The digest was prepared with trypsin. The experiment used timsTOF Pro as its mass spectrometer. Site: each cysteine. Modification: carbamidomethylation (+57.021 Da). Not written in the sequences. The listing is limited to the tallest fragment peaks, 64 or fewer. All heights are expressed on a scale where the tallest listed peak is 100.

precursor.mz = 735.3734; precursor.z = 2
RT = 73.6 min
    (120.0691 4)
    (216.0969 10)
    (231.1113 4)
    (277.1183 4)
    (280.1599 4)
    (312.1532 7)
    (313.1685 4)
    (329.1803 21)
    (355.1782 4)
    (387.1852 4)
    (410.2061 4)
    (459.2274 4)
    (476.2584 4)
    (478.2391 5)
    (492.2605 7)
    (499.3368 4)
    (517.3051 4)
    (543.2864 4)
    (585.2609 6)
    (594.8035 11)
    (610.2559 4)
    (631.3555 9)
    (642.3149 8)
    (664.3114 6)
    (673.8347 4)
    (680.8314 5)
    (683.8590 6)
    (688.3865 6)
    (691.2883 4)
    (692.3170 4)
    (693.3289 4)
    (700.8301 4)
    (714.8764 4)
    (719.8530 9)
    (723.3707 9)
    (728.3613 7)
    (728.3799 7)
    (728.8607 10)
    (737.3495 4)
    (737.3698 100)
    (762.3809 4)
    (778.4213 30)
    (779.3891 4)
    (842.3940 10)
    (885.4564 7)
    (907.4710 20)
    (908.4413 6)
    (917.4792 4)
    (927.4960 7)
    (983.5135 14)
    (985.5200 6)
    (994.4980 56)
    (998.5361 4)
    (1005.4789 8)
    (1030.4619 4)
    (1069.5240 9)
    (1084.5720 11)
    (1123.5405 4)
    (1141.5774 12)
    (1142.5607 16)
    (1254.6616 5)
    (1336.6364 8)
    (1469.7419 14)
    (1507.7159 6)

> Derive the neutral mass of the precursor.
The value is 1468.732 Da, the product of (m/z − 1.00728) and 2.

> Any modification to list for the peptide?
None.

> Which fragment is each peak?
* 517.3051 = y4
* 631.3555 = y5 +N
* 778.4213 = y6 +F
* 907.4710 = y7 +E
* 994.4980 = y8 +S
* 1141.5774 = y9 +F
* 1254.6616 = y10 +L
* 216.0969 = b2 +SQ
* 329.1803 = b3 +L
* 476.2584 = b4 +F
* 692.3170 = b6 +SE
* 1123.5405 = y9-18
* 312.1532 = b3-17
* 459.2274 = b4-17
* 1469.7419 = precursor

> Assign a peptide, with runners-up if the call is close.
SQLFSEFNQTIR (99%)

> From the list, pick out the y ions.
y4, y5, y6, y7, y8, y9 and y10.

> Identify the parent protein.
Meiotically up-regulated gene 87 protein (mug87, O94418), residues 381 to 392.

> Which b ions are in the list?
b2, b3, b4 and b6.